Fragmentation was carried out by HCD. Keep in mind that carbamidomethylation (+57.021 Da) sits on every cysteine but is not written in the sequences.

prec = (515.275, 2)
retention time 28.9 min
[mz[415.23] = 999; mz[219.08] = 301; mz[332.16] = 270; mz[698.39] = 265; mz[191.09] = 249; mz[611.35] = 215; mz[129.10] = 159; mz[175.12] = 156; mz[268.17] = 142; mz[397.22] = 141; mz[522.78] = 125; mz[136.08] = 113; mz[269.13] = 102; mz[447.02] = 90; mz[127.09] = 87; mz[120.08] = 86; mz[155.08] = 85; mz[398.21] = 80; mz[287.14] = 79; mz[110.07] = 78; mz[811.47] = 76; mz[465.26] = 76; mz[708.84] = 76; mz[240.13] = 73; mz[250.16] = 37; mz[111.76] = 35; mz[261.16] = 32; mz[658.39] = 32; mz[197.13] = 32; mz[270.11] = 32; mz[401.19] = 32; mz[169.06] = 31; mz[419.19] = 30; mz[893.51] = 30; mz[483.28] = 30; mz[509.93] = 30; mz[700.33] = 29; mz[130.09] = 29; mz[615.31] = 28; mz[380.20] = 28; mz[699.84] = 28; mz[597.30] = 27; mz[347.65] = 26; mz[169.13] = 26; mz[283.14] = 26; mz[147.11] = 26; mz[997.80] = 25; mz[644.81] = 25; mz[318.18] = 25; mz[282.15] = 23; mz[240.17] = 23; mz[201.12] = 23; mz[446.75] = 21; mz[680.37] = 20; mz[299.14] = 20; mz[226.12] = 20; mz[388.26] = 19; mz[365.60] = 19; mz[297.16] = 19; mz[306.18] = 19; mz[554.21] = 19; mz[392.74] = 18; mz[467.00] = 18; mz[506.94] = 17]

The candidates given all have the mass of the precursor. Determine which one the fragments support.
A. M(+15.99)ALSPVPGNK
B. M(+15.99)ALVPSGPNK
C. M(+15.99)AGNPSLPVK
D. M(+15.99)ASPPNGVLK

Answer: A
The b and y ion matches total 11 for A, 8 for B, 3 for C and 3 for D.

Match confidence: 0.99
Labelled peaks: 415.23 is y4, 219.08 is b2, 332.16 is b3, 698.39 is y7, 191.09 is a2, 611.35 is y6, 129.10 is y1-H2O, 268.17 is b3-CH4SO, 397.22 is y4-H2O, 269.13 is internal-PGN, 155.08 is b2-CH4SO, 398.21 is y4-NH3, 811.47 is y8, 261.16 is y2, 197.13 is internal-PV, 401.19 is b4-H2O, 419.19 is b4, 483.28 is prec-CH4SO++, 130.09 is y1-NH3, 169.13 is internal-PV-CO, 147.11 is y1, 318.18 is y3, 201.12 is internal-LS, 306.18 is y6++